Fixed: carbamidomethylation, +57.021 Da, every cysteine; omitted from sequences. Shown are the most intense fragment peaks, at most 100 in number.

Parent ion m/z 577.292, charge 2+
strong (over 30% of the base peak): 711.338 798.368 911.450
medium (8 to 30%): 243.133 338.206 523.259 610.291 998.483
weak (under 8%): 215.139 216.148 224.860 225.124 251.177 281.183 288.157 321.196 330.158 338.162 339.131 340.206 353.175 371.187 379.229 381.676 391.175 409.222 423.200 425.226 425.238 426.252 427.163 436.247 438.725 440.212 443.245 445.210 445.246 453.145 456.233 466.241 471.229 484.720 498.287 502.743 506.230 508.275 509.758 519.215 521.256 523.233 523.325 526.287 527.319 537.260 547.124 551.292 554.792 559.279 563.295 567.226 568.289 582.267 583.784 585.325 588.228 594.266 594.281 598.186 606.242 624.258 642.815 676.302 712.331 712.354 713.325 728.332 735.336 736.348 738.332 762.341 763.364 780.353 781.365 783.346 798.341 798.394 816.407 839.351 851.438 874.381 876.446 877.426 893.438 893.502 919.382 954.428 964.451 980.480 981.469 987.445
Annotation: 409.222 = y3; 466.241 = y4; 523.259 = y5; 610.291 = y6; 711.338 = y7; 798.368 = y8; 911.450 = y9; 456.233 = y9^2; 998.483 = y10; 243.133 = b2; 443.245 = b4; 506.230 = y5-17; 780.353 = y8-18; 391.175 = y8-17^2; 893.438 = y9-18; 980.480 = y10-18; 225.124 = b2-18; 338.206 = b3-18; 425.238 = b4-18; 526.287 = b5-18; 215.139 = a2; 568.289 = precursor-18^2
Best match: [+42.0106]-ISISTSGGSFR [0.80]
Precursor neutral mass: 1152.569 Da

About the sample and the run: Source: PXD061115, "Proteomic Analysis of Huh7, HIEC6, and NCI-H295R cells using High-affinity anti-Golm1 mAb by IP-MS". Derived from Homo sapiens. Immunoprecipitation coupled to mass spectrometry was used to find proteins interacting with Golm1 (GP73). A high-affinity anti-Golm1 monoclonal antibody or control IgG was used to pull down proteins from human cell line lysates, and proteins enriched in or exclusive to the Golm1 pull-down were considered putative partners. Proteins were proteolysed with trypsin. Acquisition was done on Bruker Daltonics timsTOF series.